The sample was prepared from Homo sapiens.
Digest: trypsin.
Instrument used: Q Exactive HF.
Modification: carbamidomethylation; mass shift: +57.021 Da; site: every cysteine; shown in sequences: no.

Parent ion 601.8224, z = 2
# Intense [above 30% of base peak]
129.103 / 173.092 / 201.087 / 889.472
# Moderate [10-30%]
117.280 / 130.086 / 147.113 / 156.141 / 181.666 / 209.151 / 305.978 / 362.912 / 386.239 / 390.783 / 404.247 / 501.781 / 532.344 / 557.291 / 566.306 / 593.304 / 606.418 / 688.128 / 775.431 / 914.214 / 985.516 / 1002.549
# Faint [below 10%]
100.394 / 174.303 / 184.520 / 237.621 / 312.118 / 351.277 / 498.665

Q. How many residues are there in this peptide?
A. It has 10 residues.

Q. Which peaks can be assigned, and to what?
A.
147.113,y1
404.247,y3
532.344,y4
775.431,y6
889.472,y7
1002.549,y8
501.781,y8^2
566.306,y9^2
201.087,b2
129.103,y1-H2O
130.086,y1-NH3
386.239,y3-H2O
985.516,y8-NH3
557.291,y9-H2O^2
173.092,a2
593.304,precursor-NH3^2

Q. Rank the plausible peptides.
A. AELNNEKKEK, probability 99%

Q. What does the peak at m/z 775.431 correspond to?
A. At m/z 775.431 the ion is y6, which denotes the last 6 residues (NEKKEK), charge 1+.

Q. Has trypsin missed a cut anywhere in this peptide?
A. Yes: after K7 and K8 (2 in all).

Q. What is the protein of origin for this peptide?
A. AP-2 complex subunit beta (AP2B1, P63010), residues 20 to 29.